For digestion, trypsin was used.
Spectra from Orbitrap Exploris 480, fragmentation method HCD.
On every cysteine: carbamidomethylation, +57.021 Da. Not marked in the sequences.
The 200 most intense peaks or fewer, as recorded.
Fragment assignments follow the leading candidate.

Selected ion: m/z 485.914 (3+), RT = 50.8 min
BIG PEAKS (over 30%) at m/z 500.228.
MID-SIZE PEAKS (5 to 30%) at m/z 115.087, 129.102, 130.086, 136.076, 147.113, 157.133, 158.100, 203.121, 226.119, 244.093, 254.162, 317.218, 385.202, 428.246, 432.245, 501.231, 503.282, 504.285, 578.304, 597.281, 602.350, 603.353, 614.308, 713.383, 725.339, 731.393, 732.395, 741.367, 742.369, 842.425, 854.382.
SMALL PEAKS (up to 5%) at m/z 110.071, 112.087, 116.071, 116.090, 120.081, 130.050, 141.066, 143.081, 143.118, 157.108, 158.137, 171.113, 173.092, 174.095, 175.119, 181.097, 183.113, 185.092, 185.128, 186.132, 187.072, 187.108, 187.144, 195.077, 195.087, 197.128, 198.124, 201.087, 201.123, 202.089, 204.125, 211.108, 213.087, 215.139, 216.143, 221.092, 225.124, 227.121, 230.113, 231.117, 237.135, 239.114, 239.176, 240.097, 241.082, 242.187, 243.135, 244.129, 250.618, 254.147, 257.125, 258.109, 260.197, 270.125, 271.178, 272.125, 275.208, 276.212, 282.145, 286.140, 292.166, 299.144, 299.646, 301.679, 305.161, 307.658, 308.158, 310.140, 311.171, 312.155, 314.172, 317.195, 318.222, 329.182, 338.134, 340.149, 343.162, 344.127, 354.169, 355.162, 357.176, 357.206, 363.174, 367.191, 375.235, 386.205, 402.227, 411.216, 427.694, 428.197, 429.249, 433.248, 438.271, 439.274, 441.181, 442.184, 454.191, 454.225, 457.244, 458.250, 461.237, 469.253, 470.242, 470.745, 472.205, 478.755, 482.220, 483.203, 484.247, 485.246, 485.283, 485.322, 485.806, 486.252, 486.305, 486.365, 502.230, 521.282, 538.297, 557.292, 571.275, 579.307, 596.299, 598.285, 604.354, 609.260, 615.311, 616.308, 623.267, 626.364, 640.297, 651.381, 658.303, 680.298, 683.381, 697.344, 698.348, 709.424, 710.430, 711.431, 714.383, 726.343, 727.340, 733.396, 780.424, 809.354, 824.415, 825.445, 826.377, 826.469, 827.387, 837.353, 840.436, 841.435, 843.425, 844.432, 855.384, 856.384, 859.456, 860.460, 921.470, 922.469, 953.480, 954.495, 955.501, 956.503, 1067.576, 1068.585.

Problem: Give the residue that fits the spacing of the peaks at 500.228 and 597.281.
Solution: With a residue mass of 97.053, proline (P) matches the gap of 97.053.

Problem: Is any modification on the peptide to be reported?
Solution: No, nothing to report.

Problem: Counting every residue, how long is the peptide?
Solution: 13 residues in total.

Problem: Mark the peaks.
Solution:
y_1 +K: 147.113
y_2 +L: 260.197
y_3 +G: 317.218
y_4 +D: 432.245
y_5 +A: 503.282
y_6 +V: 602.350
y_6^2: 301.679
y_7 +E: 731.393
y_8 +Q: 859.456
y_9^2 +P: 478.755
b_2 +RP: 254.162
b_3 +M: 385.202
b_4 +D: 500.228
b_4^2: 250.618
b_5 +P: 597.281
b_5^2: 299.144
b_6 +Q: 725.339
b_6^2: 363.174
b_7 +E: 854.382
b_7^2: 427.694
y_1-H2O: 129.102
y_1-NH3: 130.086
y_2-H2O: 242.187
y_7-H2O: 713.383
y_8-NH3: 842.425
y_9-NH3^2: 470.242
b_2-NH3: 237.135
b_3-H2O: 367.191
b_4-H2O: 482.220
b_4-NH3: 483.203
b_6-H2O^2: 354.169
b_7-NH3: 837.353
a_3: 357.206
a_6: 697.344
VA-CO internal: 143.118
VA internal: 171.113
DP-CO internal: 185.092
AD internal: 187.072
PQ-CO internal: 198.124
DP internal: 213.087
PQ internal: 226.119
QE-CO internal: 230.113
QE-H2O internal: 240.097
ADG internal: 244.093
QE internal: 258.109
VAD internal: 286.140
VADG internal: 343.162
PMD internal: 344.127
PQE internal: 355.162
QEV internal: 357.176
PMDP internal: 441.181
PQEVAD internal: 640.297
imm(R-NH3): 112.087
PQ internal M+1: 227.121
b_5^2 M+1: 299.646
y_3 M+1: 318.222
b_3 M+1: 386.205
b_7^2 M+1: 428.197
y_4 M+1: 433.248
PMDP internal M+1: 442.184
y_9-NH3^2 M+1: 470.745
b_4 M+1: 501.231
b_4 M+2: 502.230
y_5 M+1: 504.285
b_5 M+1: 598.285
y_6 M+1: 603.353
y_6 M+2: 604.354
a_6 M+1: 698.348
y_7-H2O M+1: 714.383
b_6 M+1: 726.343
b_6 M+2: 727.340
y_7 M+1: 732.395
y_7 M+2: 733.396
y_8-NH3 M+1: 843.425
y_8-NH3 M+2: 844.432
b_7 M+1: 855.384
b_7 M+2: 856.384
y_8 M+1: 860.460

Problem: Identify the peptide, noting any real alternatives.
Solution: RPMDPQEVADGLK
P(correct): 0.99
Could also be: n/a